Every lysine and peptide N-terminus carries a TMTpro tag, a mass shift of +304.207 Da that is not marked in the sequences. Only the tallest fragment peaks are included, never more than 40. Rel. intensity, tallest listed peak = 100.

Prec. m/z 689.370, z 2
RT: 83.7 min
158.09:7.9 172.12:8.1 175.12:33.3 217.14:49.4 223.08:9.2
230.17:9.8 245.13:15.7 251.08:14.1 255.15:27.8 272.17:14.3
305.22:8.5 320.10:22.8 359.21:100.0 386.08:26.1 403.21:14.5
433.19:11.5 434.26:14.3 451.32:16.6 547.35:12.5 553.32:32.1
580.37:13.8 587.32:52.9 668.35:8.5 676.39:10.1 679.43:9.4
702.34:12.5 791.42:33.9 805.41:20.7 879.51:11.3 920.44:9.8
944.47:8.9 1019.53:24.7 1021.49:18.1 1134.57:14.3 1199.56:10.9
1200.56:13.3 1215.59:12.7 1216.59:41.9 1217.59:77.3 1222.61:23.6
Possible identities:
1. ELEDLDSPR	0.99
Mods: only the fixed ones
Molecular formula: C52[13C]7H97N13[15N]2O22
Calculated mass: 1376.7108 Da
Share of listed intensity explained: 41%
Cleavages seen: 7 of 8
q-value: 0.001
Source protein: Rab11 family-interacting protein 3 (Rab11fip3, Q8CHD8)
Residues: 209-217
Measured neutral mass: 1376.725 Da
Order taken from the database: L5-D6
Peaks accounted for:
* 175.12 = y1
* 272.17 = y2
* 359.21 = y3
* 587.32 = y5
* 702.34 = y6
* 944.47 = y8
* 434.26 = b1
* 547.35 = b2
* 676.39 = b3
* 791.42 = b4
* 1019.53 = b6
* 158.09 = y1-NH3
* 255.15 = y2-NH3
* 305.22 = cleaved tag

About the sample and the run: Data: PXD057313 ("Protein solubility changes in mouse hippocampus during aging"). Organism: Mus musculus. Sample details: run type: fraction series; material: hippocampus; fraction: 12. Proteins were subjected to digestion with trypsin. Instrument: Orbitrap Exploris 480, HCD.